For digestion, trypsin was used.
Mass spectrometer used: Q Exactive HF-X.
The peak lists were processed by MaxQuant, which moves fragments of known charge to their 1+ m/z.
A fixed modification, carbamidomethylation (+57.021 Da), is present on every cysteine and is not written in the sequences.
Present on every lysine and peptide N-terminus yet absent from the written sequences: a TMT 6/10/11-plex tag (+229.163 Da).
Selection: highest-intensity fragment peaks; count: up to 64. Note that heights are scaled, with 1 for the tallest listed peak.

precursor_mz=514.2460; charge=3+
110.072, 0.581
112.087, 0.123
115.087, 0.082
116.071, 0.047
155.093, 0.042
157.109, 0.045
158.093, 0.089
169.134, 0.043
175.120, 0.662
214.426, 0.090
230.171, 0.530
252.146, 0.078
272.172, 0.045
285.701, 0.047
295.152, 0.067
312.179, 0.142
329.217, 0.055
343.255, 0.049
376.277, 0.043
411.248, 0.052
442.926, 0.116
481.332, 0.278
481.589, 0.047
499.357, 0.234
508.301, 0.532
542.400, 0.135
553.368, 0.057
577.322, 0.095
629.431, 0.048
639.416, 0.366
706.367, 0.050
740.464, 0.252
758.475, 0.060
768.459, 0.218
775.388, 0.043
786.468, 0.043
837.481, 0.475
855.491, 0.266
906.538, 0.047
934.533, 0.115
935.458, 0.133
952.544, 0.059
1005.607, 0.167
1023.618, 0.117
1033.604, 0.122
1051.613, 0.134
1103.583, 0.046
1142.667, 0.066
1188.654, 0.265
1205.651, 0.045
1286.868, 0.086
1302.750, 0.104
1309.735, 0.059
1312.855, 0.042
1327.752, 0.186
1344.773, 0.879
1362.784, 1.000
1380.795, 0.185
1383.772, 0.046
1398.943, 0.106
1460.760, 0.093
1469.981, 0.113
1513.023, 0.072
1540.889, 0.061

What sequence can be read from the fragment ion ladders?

The precursor's neutral mass is 1539.716 Da, given m/z 514.2460 and charge 3+.

Reading from the C-terminal end, the y series starts at water plus a proton (19.018):
y1 175.120: +156.102 = R
y2 312.179: +137.059 = H
y3 411.248: +99.069 = V
y4 508.301: +97.053 = P
End of the y ladder to MH+: 1032.42 = an open gap

The b ladder begins at 1.007 (a proton) and is read from the N-terminus:
b1 343.255: +342.248 = L/I with the terminal +229.16
b2 499.357: +156.102 = R

Between the cleavages of b 499.357 and y 508.301, by the precursor mass: 534.07 = an open gap

Putting the steps together: LR<534.07>PVHR. This is not a full sequence. Leu and Ile weigh the same, so both are written L.

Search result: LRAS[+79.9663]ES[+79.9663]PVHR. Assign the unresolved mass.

534.07 = AS[+79.9663]ES[+79.9663] (calculated 534.076)
The whole peptide comes to 1539.716 Da, against 1539.716 measured.

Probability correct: 99%
Fragment annotation: {"110.072": "H immonium", "112.087": "R-NH3 immonium", "157.109": "y1-H2O", "158.093": "y1-NH3", "175.120": "y1", "230.171": "tag ion", "285.701": "b3²⁺", "295.152": "y2-NH3", "312.179": "y2", "343.255": "b1", "411.248": "y3", "481.589": "prec-H3PO4³⁺", "499.357": "b2", "508.301": "y4", "542.400": "a3", "553.368": "b3-NH3", "577.322": "y5-H3PO4", "639.416": "b4-H3PO4", "706.367": "y6-H3PO4", "768.459": "b5-H3PO4", "935.458": "b6-H3PO4"}